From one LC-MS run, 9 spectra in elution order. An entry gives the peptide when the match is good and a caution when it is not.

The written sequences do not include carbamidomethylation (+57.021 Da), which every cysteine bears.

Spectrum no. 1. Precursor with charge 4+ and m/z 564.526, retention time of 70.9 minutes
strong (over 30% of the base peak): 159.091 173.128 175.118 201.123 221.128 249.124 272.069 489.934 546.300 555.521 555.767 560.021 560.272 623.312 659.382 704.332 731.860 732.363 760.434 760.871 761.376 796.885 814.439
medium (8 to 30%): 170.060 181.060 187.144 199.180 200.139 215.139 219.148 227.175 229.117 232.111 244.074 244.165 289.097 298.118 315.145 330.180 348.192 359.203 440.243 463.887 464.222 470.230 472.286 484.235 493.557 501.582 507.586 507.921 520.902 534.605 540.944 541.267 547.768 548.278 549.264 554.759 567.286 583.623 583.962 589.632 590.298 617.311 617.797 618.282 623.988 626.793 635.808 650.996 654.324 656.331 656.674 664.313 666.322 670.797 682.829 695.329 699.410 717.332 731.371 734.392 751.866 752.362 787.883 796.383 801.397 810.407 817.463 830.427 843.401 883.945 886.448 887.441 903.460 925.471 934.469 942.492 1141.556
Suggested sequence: QCVTFVLHEEDHTLGNSLR
P(correct): 99%
Modified residues: only the fixed ones
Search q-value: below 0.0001
Fragment assignments: 175.118 (y1); 272.069 (b2-17); 289.097 (b2); 330.180 (internal-VTF-18); 348.192 (internal-VTF); 440.243 (y8-18^2+); 507.586 (y13^3+); 507.921 (y13^3+ isotope); 546.300 (y5); 549.264 (b9-17^2+); 560.021 (parent-18^4+); 560.272 (parent-17^4+); 589.632 (y15^3+); 623.312 (y16^3+); 626.793 (y11-18^2+); 635.808 (y11^2+); 656.331 (y17^3+); 659.382 (y6); 670.797 (b11-18^2+); 695.329 (y12-18^2+); 704.332 (y12^2+); 717.332 (b6-18); 751.866 (y13-18^2+); 752.362 (y13-17^2+); 760.434 (y7); 760.871 (y13^2+); 761.376 (y13^2+ isotope); 801.397 (y14-18^2+); 810.407 (y14^2+); 830.427 (b7-18); 883.945 (y15^2+); 925.471 (y16-18^2+); 934.469 (y16^2+); 1141.556 (y10)

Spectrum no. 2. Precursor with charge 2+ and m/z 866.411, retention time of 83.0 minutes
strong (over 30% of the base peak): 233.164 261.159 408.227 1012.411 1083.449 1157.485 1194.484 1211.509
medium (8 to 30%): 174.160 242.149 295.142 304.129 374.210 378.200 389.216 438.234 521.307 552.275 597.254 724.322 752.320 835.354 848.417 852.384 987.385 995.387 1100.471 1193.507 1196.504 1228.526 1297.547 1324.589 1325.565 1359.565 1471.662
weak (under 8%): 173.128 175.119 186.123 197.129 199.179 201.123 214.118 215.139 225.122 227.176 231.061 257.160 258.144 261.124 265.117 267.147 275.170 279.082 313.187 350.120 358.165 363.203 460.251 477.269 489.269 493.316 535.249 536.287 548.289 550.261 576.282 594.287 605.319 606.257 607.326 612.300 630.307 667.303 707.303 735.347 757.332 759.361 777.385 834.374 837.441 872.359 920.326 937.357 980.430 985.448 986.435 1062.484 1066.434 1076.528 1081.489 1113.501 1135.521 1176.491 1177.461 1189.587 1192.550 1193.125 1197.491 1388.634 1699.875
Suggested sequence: IFFIQACQGDNYQK
P(correct): 99%
Modified residues: only the fixed ones
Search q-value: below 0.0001
Fragment assignments: 233.164 (a2); 242.149 (internal-IQ); 257.160 (y2-18); 258.144 (y2-17); 261.159 (b2); 267.147 (internal-FF-28); 275.170 (y2); 295.142 (internal-FF); 313.187 (internal-IQA); 389.216 (internal-FIQ); 408.227 (b3); 438.234 (y3); 460.251 (internal-FIQA); 493.316 (a4); 521.307 (b4); 535.249 (y4-17); 536.287 (internal-FFIQ); 552.275 (y4); 597.254 (y10-18^2+); 606.257 (y10^2+); 667.303 (y5); 707.303 (y6-17); 724.322 (y6); 834.374 (y7-18); 835.354 (y7-17); 852.384 (y7); 995.387 (y8-17); 1012.411 (y8); 1083.449 (y9); 1193.507 (y10-18); 1194.484 (y10-17); 1211.509 (y10); 1324.589 (y11); 1471.662 (y12)

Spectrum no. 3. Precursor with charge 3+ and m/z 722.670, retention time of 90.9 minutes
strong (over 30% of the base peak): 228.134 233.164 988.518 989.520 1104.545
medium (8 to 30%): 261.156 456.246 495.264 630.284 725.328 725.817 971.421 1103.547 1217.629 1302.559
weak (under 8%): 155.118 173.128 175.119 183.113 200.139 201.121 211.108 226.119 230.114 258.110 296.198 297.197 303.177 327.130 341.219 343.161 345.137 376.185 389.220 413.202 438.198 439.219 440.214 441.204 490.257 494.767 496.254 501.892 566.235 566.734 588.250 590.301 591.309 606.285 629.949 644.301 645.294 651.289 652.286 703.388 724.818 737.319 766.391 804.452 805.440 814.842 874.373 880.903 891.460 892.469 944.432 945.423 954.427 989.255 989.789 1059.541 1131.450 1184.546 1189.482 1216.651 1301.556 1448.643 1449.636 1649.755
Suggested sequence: FIQESIFGICPHMTEDNK
P(correct): 99%
Modified residues: only the fixed ones
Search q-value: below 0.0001
Fragment assignments: 233.164 (a2); 261.156 (b2); 376.185 (y3); 389.220 (b3); 566.235 (y9^2+); 566.734 (y9^2+ isotope); 606.285 (y5); 651.289 (y11^2+); 724.818 (y12^2+); 737.319 (y6); 874.373 (y7); 944.432 (b16-18^2+); 971.421 (y8); 1131.450 (y9); 1301.556 (y11); 1448.643 (y12); 1449.636 (y12 isotope)
Further peaks fit a co-eluting peptide: LNIDPSTITWQR, 2+, precursor 722.38. Ions: 175.119 (y1); 228.134 (b2); 303.177 (y2); 341.219 (b3); 456.246 (b4); 703.388 (y5); 988.518 (y8); 1103.547 (y9)

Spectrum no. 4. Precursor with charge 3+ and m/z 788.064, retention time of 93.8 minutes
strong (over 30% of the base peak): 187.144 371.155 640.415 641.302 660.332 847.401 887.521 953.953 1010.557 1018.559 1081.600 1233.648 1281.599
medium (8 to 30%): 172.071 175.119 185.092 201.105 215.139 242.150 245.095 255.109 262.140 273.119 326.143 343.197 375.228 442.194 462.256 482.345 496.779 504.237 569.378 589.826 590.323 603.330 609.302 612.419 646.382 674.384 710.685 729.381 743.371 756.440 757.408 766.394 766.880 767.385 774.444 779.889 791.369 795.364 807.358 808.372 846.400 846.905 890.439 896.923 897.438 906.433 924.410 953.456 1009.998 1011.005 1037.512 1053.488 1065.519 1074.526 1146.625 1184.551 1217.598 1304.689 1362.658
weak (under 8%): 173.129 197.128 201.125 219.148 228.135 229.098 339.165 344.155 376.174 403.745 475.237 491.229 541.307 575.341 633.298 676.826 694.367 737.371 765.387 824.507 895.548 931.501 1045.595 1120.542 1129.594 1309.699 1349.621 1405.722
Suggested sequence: RVIISAPSADAPMFVM(+15.99)GVNQDK
P(correct): 65%
Competing matches: RVIISAPSADAPM(+15.99)FVMGVNQDK (30%)
Fragment assignments (best match): 262.140 (y2); 371.155 (internal-PSAD); 403.745 (b8-18^2+); 442.194 (internal-PSADA); 475.237 (internal-PMFV); 482.345 (b4); 496.779 (b10-18^2+); 504.237 (y4); 541.307 (b11^2+); 569.378 (b5); 589.826 (b12^2+); 590.323 (b12^2+ isotope); 609.302 (y11-64^2+); 612.419 (a6); 640.415 (b6); 641.302 (y11^2+); 660.332 (y6); 676.826 (y12^2+); 743.371 (y7-64); 807.358 (y7); 824.507 (b8); 895.548 (b9); 906.433 (y8); 1010.557 (b10); 1053.488 (y9); 1081.600 (b11); 1120.542 (y10-64); 1184.551 (y10); 1217.598 (y11-64); 1281.599 (y11); 1309.699 (b13)
Further peaks fit a co-eluting peptide: GNTASQMIQALSLDK, 2+, precursor 788.90. Ions: 172.071 (b2); 273.119 (b3); 344.155 (b4); 462.256 (y4); 575.341 (y5); 646.382 (y6); 887.521 (y8); 1018.559 (y9); 1146.625 (y10); 1233.648 (y11); 1304.689 (y12)

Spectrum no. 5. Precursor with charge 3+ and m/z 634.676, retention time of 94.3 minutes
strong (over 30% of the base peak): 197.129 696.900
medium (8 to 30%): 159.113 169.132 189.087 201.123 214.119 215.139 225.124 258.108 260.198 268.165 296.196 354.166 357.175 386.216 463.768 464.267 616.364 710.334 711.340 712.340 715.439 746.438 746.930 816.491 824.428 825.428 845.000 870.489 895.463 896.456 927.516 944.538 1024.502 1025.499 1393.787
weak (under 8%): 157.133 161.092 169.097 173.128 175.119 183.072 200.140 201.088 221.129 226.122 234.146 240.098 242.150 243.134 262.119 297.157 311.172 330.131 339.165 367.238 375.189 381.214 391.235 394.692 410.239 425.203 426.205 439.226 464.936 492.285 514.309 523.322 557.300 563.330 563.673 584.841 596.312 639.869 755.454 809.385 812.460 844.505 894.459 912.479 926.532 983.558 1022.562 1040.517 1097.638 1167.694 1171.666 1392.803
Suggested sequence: STSVVEQGGIQTVDQLIK
P(correct): 90%
Modified residues: none
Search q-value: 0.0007
Fragment assignments: 161.092 (a2); 189.087 (b2); 258.108 (b3-18); 260.198 (y2); 357.175 (b4-18); 375.189 (b4); 463.768 (y8-18^2+); 464.267 (y8-17^2+); 616.364 (y5); 715.439 (y6); 816.491 (y7); 926.532 (y8-18); 927.516 (y8-17); 944.538 (y8); 1097.638 (y10-17); 1171.666 (y11)

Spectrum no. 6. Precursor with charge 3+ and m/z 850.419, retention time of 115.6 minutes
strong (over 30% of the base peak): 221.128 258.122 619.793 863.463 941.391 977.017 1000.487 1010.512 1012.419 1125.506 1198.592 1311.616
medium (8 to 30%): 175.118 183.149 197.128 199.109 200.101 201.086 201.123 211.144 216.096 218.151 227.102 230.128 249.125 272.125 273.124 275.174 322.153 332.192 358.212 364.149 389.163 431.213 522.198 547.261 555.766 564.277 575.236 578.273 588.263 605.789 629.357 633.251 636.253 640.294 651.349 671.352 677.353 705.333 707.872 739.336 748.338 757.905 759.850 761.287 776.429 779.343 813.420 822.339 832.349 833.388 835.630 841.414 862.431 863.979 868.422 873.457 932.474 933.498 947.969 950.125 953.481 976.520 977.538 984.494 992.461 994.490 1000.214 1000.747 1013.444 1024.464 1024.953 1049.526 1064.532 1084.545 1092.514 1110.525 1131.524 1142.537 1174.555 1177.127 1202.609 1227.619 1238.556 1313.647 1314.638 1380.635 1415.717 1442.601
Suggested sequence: TPGTWSHITEQIGMFSFTGLNPK
P(correct): 90%
Modified residues: none
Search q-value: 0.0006
Fragment assignments: 199.109 (b2); 358.212 (y3); 555.766 (b10^2+); 619.793 (b11^2+); 629.357 (y6); 776.429 (y7); 862.431 (b8-18); 863.463 (y8); 1010.512 (y9); 1092.514 (b10-18); 1110.525 (b10); 1198.592 (y11); 1238.556 (b11)

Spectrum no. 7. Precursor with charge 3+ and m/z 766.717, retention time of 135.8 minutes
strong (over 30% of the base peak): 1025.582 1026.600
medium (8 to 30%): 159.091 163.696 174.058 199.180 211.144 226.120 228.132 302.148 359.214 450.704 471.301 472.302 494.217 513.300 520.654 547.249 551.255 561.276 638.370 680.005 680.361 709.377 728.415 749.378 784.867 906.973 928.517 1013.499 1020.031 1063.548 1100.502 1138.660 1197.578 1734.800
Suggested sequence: (+42.01)-MSPQNFEFHLPLSPEELLK
P(correct): 90%
Modified residues: acetylation on the N-terminus
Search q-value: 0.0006
Fragment assignments: 174.058 (b1); 513.300 (y9^2+); 638.370 (y11^2+); 728.415 (y6); 906.973 (y15^2+); 928.517 (y8); 1025.582 (y9); 1138.660 (y10)

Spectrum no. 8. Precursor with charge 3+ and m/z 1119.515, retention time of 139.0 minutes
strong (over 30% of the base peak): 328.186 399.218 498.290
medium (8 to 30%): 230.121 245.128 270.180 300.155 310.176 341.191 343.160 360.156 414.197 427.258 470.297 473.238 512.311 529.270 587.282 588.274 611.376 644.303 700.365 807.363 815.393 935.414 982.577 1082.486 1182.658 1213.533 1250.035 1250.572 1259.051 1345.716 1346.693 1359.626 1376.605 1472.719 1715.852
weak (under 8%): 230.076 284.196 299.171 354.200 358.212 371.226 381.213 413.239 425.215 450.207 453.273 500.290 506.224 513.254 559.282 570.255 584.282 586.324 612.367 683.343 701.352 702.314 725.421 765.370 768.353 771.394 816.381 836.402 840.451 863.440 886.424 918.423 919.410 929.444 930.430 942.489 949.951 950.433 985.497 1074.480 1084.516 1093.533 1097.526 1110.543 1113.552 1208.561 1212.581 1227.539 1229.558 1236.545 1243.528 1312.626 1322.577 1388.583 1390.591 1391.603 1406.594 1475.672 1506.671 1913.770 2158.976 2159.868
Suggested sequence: VDIVAINDPFIDLNYMFYMFQYDSTHGK
P(correct): 90%
Modified residues: none
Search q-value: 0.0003
Fragment assignments: 284.196 (internal-IVA); 299.171 (internal-AIN); 310.176 (b3-18); 328.186 (b3); 341.191 (y3); 343.160 (internal-IND); 358.212 (internal-PFI); 360.156 (internal-DPF); 414.197 (internal-AIND); 425.215 (y4-17); 427.258 (b4); 470.297 (a5); 473.238 (internal-DPFI); 498.290 (b5); 506.224 (internal-DLNY); 529.270 (y5); 586.324 (internal-PFIDL); 611.376 (b6); 644.303 (y6); 700.365 (internal-PFIDLN); 725.421 (b7); 807.363 (y7); 840.451 (b8); 935.414 (y8); 1082.486 (y9); 1213.533 (y10); 1250.572 (y20-17^2+); 1259.051 (y20^2+); 1376.605 (y11); 1506.671 (y25-17^2+); 1913.770 (y15-18)

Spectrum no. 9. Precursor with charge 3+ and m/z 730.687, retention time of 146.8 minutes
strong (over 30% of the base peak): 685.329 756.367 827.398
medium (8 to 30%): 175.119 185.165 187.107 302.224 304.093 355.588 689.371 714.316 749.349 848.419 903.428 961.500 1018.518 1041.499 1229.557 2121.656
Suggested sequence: AGYTEQVVIGMDVAASEFFR
P(correct): 90%
Modified residues: none
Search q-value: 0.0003
Fragment assignments: 175.119 (y1); 685.329 (y5); 749.349 (b7); 756.367 (y6); 827.398 (y7); 848.419 (b8); 961.500 (b9); 1018.518 (b10); 1041.499 (y9); 1229.557 (y11)

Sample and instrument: Sampled organism(s): Cricetulus griseus. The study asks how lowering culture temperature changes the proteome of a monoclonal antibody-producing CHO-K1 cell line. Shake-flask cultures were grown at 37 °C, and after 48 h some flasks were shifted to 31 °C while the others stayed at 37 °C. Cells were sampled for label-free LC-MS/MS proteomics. The sample: strain: CHO-K1 (monoclonal antibody producing); material: cells; medium: SFM-II; treatment: 37 °C (no shift). Protein digestion was performed with trypsin. Mass spectrometer: Orbitrap Eclipse. Fragmentation method: HCD.